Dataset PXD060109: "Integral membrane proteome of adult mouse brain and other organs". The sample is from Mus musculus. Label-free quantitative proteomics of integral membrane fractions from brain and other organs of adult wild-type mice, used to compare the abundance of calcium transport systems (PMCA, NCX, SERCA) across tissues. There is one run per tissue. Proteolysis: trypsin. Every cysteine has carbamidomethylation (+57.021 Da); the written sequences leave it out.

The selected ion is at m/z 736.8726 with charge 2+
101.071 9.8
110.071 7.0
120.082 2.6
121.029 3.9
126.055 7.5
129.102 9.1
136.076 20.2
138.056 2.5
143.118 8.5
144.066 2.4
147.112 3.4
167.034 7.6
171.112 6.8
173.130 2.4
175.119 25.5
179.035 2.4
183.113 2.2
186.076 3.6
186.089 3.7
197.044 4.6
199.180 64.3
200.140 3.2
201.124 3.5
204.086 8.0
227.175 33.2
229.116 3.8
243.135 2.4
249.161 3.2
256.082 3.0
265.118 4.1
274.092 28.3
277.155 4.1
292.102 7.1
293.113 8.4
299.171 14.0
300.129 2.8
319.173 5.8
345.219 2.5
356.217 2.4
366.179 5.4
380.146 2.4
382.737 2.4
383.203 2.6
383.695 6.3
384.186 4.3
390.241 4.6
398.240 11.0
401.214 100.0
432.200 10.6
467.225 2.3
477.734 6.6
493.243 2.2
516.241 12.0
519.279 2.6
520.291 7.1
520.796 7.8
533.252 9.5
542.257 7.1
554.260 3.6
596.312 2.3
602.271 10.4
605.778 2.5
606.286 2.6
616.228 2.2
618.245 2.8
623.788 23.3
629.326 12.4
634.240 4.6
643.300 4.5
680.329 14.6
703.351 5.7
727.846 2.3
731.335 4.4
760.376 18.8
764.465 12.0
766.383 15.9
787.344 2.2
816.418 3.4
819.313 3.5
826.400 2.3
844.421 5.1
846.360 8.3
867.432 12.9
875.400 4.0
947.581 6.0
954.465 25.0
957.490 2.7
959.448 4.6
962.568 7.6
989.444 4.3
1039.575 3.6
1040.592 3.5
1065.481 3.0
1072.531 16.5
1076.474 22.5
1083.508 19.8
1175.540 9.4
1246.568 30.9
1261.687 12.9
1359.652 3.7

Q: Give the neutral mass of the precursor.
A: First m/z − 1.00728, then × 2: 1471.731 Da.

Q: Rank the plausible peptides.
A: ILYESTHLDPER (confidence 99%)

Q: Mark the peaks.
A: H immonium = 110.071; Y immonium = 136.076; y1 = 175.119; a2 = 199.180; internal-LD-CO = 201.124; b2 = 227.175; internal-LD = 229.116; internal-LY-CO = 249.161; internal-YE-CO = 265.118; internal-LY = 277.155; internal-YE = 293.113; internal-HLD = 366.179; internal-YES = 380.146; y3-H2O = 383.203; y6 2+ = 383.695; y3-NH3 = 384.186; b3 = 390.241; y3 = 401.214; internal-THLD = 467.225; y8 2+ = 477.734; y4 = 516.241; b4 = 519.279; y9-H2O 2+ = 533.252; y9 2+ = 542.257; y10 2+ = 623.788; y5 = 629.326; y11 2+ = 680.329; y6 = 766.383; b7 = 844.421; y7 = 867.432; y8 = 954.465; b9 = 1072.531; y9 = 1083.508; y10 = 1246.568; y11 = 1359.652

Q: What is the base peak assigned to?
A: m/z 401.214, ion y3, the last 3 residues (PER), charge 1+.